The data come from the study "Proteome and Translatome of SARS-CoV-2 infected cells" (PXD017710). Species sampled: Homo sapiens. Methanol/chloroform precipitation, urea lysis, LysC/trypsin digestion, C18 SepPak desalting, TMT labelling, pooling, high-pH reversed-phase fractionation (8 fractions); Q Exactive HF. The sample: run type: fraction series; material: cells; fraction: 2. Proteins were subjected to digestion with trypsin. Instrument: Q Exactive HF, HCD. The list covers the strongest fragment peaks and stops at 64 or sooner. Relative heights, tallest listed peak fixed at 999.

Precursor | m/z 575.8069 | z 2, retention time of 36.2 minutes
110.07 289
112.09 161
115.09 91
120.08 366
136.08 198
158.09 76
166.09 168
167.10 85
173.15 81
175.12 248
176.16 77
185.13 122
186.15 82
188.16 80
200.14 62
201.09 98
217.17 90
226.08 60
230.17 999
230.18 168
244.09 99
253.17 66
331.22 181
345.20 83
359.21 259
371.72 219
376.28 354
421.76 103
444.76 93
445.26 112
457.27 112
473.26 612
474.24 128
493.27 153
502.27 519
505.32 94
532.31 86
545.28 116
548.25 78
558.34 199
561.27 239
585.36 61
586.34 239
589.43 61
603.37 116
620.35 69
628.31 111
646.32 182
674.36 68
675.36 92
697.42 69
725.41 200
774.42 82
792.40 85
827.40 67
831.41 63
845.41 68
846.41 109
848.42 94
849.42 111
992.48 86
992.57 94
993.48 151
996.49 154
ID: (+229.16)-ENIRQDF (0.85)
Elemental formula: C47[13C]4H80N13[15N]O16
Precursor mass error: +1.0 ppm
Bonds covered: 5 of 6
From protein: Pre-mRNA-splicing factor SPF27 (BCAS2, O75934)
Order not shown by the fragments: Q5-D6
Labelled peaks: 112.09 imm R-17, 120.08 imm F, 166.09 y1, 230.17 intact tag, 331.22 a1, 359.21 b1, 371.72 b4^2+, 445.26 a2, 473.26 b2, 493.27 b6^2+, 548.25 y4-17, 558.34 a3, 586.34 b3, 725.41 b4-17, 792.40 y6